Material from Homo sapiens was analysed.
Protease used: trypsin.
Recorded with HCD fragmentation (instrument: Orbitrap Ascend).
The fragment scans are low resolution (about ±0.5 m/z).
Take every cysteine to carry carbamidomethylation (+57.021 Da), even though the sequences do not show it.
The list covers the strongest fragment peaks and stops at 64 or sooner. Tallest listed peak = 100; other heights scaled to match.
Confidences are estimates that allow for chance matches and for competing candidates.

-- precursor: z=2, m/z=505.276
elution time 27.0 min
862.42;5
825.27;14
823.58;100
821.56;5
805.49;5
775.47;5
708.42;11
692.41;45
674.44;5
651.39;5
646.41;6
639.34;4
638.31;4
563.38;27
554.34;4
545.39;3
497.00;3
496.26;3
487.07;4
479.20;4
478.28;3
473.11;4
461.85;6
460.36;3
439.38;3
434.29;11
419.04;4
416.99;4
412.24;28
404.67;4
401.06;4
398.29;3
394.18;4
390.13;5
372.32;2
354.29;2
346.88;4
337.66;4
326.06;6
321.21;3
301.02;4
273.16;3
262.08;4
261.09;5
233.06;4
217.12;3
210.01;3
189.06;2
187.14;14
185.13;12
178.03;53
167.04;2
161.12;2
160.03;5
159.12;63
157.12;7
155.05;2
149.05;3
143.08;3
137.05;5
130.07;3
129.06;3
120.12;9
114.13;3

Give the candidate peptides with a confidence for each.
SVMEELK[+8.0142]R[+10.0083] (almost certain)

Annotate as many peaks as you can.
y1 +R[+10.0083] = 185.13, y2 +K[+8.0142] = 321.21, y3 +L = 434.29, y4 +E = 563.38, y5 +E = 692.41, y6 +M = 823.58, y6^2 = 412.24, b2 +SV = 187.14, b7 = 825.27, y4-18 = 545.39, y5-18 = 674.44, y6-18 = 805.49, a2 = 159.12

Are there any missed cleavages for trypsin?
Count: 0.

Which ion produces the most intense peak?
Identity of m/z 823.58: y6 - the last 6 residues (MEELKR), charge 1+.

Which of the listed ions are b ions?
b2 and b7.